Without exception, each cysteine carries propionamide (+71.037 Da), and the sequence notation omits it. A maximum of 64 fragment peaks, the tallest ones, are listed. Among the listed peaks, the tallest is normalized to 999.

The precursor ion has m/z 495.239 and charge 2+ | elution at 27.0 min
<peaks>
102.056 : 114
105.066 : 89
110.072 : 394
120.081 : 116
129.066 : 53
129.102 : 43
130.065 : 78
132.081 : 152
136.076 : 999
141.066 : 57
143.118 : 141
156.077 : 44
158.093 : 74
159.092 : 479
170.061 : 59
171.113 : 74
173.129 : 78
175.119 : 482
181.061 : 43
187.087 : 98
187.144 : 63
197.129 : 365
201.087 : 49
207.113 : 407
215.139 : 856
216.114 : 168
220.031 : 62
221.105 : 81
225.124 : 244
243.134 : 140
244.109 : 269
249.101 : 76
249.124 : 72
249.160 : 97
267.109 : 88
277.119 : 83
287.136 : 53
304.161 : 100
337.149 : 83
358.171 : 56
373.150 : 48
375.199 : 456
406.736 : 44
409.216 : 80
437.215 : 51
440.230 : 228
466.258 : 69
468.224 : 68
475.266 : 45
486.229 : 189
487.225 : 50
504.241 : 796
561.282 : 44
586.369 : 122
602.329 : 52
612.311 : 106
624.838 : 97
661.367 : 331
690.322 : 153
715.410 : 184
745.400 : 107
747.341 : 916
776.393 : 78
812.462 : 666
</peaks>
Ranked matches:
* ELGWEAER, probability 99%
Modifications: none
Monoisotopic mass: 988.4614 Da
Explained intensity: 48%
Backbone bonds with an ion: 6 of 7
Measured neutral mass: 988.463 Da
Annotated peaks: y6 747.341; a2 215.139; y4 504.241; y1 175.119; immonium W 159.092; y3 375.199; y4-NH3^2+ 244.109; b2-H2O 225.124; y4-H2O 486.229; y5 690.322; internal-LG-CO 143.118; b2 243.134; a1 102.056; y2 304.161; y5-NH3^2+ 337.149; internal-LG 171.113; y1-NH3 158.093; b4-H2O 468.224; y3-NH3 358.171; y2-NH3 287.136; internal-EA 201.087; internal-GWE 373.150

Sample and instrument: The digestion used trypsin. The instrument used was Q Exactive.